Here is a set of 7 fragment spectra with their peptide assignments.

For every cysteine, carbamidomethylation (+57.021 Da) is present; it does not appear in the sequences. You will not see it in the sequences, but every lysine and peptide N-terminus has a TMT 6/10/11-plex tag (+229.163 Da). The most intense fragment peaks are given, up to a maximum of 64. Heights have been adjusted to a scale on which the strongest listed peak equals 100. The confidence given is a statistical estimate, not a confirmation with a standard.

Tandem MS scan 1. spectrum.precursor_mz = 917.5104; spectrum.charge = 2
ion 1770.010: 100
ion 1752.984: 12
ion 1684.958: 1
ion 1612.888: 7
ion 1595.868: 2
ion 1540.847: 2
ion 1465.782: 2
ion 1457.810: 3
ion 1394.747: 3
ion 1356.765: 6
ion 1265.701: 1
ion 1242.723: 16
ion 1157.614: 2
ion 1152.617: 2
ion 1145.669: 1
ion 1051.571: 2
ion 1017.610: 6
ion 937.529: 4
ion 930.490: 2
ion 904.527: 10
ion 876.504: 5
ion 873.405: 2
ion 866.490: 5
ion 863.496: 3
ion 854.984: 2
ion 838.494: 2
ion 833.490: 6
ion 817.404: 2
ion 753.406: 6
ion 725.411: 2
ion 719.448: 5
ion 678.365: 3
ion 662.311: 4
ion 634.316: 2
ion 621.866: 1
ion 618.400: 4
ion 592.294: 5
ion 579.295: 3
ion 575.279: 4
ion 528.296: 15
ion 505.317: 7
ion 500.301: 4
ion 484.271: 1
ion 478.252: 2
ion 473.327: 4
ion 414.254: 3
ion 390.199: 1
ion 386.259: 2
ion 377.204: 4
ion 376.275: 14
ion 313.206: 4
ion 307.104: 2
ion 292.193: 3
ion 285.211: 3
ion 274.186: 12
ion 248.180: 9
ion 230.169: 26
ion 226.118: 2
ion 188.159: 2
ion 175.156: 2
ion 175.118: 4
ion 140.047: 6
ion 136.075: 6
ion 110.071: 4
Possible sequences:
1) M(ox)TNPQLANTLEK - 0.99
Protein match: Gamma-glutamyltransferase (NEMVEDRAFT_v1g112072, A7SBB1) | Stretches of unproven order: none
Peak annotations:
cleaved tag	230.169
y1	376.275
b1	377.204
b2-64	414.254
b2	478.252
y7-18^2+	500.301
y2	505.317
b3-64	528.296
b3	592.294
y3	618.400
y9^2+	621.866
y4	719.448
b5-64	753.406
b5	817.404
y5	833.490
b6-64	866.490
y6	904.527
b6	930.490
b7-64	937.529
y7	1017.610
b8-64	1051.571
y8	1145.669
b9-64	1152.617
y9	1242.723
b10-64	1265.701
y10	1356.765
b11-64	1394.747
y11	1457.810

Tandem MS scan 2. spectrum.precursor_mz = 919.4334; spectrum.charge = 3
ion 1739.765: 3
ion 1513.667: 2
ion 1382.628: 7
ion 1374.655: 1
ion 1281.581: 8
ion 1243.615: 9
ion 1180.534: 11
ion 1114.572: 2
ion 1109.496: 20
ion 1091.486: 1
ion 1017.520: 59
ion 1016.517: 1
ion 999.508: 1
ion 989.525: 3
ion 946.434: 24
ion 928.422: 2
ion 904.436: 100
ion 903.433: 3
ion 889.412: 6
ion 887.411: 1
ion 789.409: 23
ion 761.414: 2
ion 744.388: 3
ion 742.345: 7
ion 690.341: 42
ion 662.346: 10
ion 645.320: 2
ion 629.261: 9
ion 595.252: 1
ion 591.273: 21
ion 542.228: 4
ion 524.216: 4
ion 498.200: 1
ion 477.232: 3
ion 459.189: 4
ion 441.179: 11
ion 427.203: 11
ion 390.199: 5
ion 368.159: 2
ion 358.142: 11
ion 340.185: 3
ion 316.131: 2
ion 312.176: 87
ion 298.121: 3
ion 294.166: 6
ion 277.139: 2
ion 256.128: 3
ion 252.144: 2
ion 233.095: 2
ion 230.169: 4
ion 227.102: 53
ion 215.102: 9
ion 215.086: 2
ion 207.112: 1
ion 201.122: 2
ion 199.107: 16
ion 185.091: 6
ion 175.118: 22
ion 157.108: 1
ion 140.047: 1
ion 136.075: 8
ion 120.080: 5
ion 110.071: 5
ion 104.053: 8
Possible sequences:
1) CSNVVDLPEMTTAYGFLSDDHR - 0.99
Protein match: Calx-beta domain-containing protein (NEMVEDRAFT_v1g107201, A7S789) | Stretches of unproven order: none
Peak annotations:
imm M	104.053
imm H	110.071
imm F	120.080
imm Y	136.075
y1-18	157.108
y1	175.118
internal PE-28	199.107
internal LS	201.122
internal MT-18	215.086
internal VD	215.102
internal PE	227.102
cleaved tag	230.169
internal MT	233.095
y2-18	294.166
y2	312.176
internal LPE	340.185
internal PEM	358.142
internal YGF	368.159
b1	390.199
y3	427.203
internal PEMT	459.189
b2	477.232
y4-18	524.216
y4	542.228
b3	591.273
y5	629.261
a4	662.346
b4	690.341
y6	742.345
a5	761.414
b5	789.409
b6-17	887.411
y7	889.412
b6	904.436
y8-18	928.422
y8	946.434
a7	989.525
b7-18	999.508
b7	1017.520
y9-18	1091.486
y9	1109.496
b8	1114.572
y10	1180.534
b9	1243.615
y11	1281.581
b10	1374.655
y12	1382.628
y13	1513.667
y15	1739.765

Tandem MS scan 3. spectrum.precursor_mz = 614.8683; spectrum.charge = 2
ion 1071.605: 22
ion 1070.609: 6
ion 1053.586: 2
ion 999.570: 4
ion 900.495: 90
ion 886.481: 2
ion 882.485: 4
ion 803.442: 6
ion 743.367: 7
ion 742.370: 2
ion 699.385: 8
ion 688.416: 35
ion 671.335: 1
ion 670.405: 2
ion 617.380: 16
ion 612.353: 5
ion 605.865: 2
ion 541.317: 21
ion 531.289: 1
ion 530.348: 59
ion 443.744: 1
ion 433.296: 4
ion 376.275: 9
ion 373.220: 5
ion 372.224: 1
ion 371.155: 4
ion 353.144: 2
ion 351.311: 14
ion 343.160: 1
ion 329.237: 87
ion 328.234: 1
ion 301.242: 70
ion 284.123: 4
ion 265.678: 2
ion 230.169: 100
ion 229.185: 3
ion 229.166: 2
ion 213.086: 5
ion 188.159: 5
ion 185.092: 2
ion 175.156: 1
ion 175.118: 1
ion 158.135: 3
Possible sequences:
1) VPDASPGK - 0.99
Protein match: Talin (NEMVEDRAFT_v1g159935, A7RL15) | Stretches of unproven order: none
Peak annotations:
internal SP	185.092
internal PD	213.086
cleaved tag	230.169
internal PDA	284.123
a1	301.242
b1	329.237
internal PDAS	371.155
y1	376.275
y2	433.296
y3	530.348
b3	541.317
precursor-18^2+	605.865
b4	612.353
y4	617.380
y5-18	670.405
y5	688.416
b5	699.385
y6	803.442
y7-18	882.485
y7	900.495

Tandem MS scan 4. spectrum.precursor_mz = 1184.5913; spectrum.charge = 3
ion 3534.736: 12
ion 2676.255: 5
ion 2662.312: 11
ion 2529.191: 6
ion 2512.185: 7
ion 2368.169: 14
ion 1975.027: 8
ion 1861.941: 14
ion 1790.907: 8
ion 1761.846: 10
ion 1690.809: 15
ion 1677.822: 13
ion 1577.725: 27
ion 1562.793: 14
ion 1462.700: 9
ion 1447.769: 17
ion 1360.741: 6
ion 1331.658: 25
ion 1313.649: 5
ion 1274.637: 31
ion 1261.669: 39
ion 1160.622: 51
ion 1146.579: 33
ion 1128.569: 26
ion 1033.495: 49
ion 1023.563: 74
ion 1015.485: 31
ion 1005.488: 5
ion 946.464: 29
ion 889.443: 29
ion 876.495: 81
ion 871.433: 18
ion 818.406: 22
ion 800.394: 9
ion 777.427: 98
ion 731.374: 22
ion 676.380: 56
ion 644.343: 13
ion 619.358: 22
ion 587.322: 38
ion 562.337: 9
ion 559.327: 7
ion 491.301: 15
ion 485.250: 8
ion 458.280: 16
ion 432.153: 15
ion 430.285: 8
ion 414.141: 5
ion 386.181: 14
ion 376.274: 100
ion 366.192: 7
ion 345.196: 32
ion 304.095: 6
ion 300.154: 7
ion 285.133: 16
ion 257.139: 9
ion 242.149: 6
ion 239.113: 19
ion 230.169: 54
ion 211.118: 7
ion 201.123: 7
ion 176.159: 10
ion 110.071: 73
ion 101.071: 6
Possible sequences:
1) DLEGSSAGSIQGMDIALDDSVTHFVTGGADK - 0.99
Protein match: Cilia- and flagella-associated protein 52 (NEMVEDRAFT_v1g84810, A7RKM0) | Stretches of unproven order: none
Peak annotations:
imm Q	101.071
imm H	110.071
internal SI	201.123
internal TH-28	211.118
cleaved tag	230.169
internal TH	239.113
internal IQ	242.149
internal HF-28	257.139
internal HF	285.133
internal LEG	300.154
internal GMD	304.095
b1	345.196
y1	376.274
internal THF	386.181
a2	430.285
internal QGMD	432.153
b2	458.280
internal VTHF	485.250
y2	491.301
a3	559.327
y3	562.337
b3	587.322
y4	619.358
b4	644.343
y5	676.380
b5	731.374
y6	777.427
b6-18	800.394
b6	818.406
b7-18	871.433
y7	876.495
b7	889.443
b8	946.464
b9-18	1015.485
y8	1023.563
b9	1033.495
b10-18	1128.569
b10	1146.579
y9	1160.622
y10	1261.669
b11	1274.637
b12-18	1313.649
b12	1331.658
y11	1360.741
y12	1447.769
b13	1462.700
y13	1562.793
b14	1577.725
y14	1677.822
b15	1690.809
b16	1761.846
y15	1790.907
y16	1861.941
y17	1975.027
b23	2529.191
b24	2676.255

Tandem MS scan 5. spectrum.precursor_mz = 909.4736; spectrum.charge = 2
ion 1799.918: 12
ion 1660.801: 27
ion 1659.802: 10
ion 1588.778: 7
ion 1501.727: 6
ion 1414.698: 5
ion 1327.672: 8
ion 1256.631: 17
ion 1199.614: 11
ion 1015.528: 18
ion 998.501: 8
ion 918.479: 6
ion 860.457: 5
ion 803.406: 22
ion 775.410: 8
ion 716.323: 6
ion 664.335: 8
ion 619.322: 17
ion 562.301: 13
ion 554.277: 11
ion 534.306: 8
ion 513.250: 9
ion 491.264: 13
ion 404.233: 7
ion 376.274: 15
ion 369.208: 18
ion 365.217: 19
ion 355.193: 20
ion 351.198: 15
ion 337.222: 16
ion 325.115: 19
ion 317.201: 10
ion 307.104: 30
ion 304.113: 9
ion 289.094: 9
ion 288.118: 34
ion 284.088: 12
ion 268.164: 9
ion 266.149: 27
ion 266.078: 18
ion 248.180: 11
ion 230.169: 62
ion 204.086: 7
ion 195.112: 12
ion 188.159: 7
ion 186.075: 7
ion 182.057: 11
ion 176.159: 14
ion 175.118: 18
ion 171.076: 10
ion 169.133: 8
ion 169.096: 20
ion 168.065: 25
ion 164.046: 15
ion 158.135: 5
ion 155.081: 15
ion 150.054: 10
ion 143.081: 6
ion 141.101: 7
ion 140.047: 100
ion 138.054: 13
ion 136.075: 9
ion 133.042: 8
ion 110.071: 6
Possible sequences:
1) SSSAGPSPPFSAINNR - 0.99
Protein match: Uncharacterized protein (NEMVEDRAFT_v1g222573, A7T5F0) | Stretches of unproven order: P6-S7, P9-N15
Peak annotations:
y1	175.118
cleaved tag	230.169
b1	317.201
b2	404.233
b3	491.264
a4	534.306
b4	562.301
b5	619.322
y13^2+	664.335
a7	775.410
b7	803.406
y8	918.479
y9-17	998.501
y9	1015.528
y11	1199.614
y12	1256.631
y13	1327.672
y14	1414.698
y15	1501.727

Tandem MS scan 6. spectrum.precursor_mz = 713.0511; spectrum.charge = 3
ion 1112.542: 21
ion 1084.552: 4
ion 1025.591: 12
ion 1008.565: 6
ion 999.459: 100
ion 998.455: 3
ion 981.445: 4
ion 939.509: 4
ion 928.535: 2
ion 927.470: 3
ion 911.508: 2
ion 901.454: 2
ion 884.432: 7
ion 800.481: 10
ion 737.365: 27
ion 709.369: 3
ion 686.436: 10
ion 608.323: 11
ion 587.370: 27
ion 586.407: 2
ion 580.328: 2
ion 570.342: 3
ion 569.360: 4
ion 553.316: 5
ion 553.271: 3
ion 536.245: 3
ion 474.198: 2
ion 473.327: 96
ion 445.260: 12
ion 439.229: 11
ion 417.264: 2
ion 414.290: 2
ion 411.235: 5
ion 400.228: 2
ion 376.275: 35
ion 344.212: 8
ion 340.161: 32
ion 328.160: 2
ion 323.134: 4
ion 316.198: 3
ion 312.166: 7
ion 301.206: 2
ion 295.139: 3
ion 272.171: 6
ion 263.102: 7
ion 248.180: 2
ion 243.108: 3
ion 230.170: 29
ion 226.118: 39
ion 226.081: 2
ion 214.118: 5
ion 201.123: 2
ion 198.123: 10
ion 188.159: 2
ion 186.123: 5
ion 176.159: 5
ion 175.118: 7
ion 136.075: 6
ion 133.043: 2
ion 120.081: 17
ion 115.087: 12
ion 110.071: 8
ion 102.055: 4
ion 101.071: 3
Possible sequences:
1) NTYEFDIPQNVNPK - 0.99
Protein match: Uncharacterized protein (NEMVEDRAFT_v1g248870, A7TAU9) | Stretches of unproven order: none
Peak annotations:
imm Q	101.071
imm E	102.055
imm F	120.081
imm Y	136.075
internal NV-28	186.123
internal PQ-28	198.123
internal NV	214.118
internal PQ	226.118
cleaved tag	230.170
internal QN	243.108
internal FD	263.102
internal NVN	328.160
internal PQN	340.161
b1	344.212
y1	376.275
a2	417.264
internal PQNV	439.229
b2	445.260
y2	473.327
internal PQNVN	553.271
y3-18	569.360
y3-17	570.342
a3	580.328
y3	587.370
b3	608.323
y4	686.436
a4	709.369
b4	737.365
y5	800.481
b5	884.432
y6-17	911.508
y6	928.535
b6-18	981.445
b6	999.459
y7-17	1008.565
y7	1025.591
a7	1084.552
b7	1112.542

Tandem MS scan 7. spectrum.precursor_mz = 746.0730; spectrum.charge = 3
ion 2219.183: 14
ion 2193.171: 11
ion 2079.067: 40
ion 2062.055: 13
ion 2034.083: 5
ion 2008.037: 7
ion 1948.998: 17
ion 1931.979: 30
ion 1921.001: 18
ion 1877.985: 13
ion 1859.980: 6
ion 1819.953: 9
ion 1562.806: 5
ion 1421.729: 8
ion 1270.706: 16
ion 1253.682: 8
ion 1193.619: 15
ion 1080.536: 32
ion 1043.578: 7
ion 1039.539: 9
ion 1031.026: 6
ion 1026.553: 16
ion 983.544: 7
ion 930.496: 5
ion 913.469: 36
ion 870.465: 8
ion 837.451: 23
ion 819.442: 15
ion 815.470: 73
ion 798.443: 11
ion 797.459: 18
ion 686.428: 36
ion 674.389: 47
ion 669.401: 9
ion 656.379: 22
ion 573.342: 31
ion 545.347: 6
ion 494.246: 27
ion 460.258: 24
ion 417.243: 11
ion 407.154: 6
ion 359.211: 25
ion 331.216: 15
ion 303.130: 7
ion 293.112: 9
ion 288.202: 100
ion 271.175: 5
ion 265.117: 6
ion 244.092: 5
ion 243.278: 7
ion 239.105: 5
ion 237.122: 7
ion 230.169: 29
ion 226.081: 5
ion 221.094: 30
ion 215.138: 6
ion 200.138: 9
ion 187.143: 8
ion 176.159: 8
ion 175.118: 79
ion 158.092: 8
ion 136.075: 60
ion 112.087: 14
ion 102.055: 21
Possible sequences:
1) ETITYENLIDELRELR - 0.99
Protein match: Laminin subunit beta-1 (NEMVEDRAFT_v1g187372, A7S9X8) | Stretches of unproven order: L12-R13
Peak annotations:
imm E	102.055
imm R-17	112.087
imm Y	136.075
y1-17	158.092
y1	175.118
internal TI-28	187.143
internal TI	215.138
internal EN-18	226.081
cleaved tag	230.169
internal TY-28	237.122
internal EN	244.092
internal TY	265.117
y2-17	271.175
y2	288.202
internal YE	293.112
a1	331.216
b1	359.211
internal YEN	407.154
y3	417.243
b2	460.258
a3	545.347
b3	573.342
b4-18	656.379
y5-17	669.401
b4	674.389
y5	686.428
y6-18	797.459
y6-17	798.443
y6	815.470
b5-18	819.442
b5	837.451
y7-17	913.469
y7	930.496
y8-17	1026.553
y8	1043.578
b7	1080.536
b8	1193.619
y10-17	1253.682
y10	1270.706
b10	1421.729
y12	1562.806
b13	1819.953
y15-18	1859.980
y15	1877.985
a14	1921.001
b14-17	1931.979
b14	1948.998

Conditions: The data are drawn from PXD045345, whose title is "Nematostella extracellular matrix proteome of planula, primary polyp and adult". Taxonomy: Nematostella vectensis. Digestion of the proteins employed trypsin. What were the spectra measured on? Q Exactive.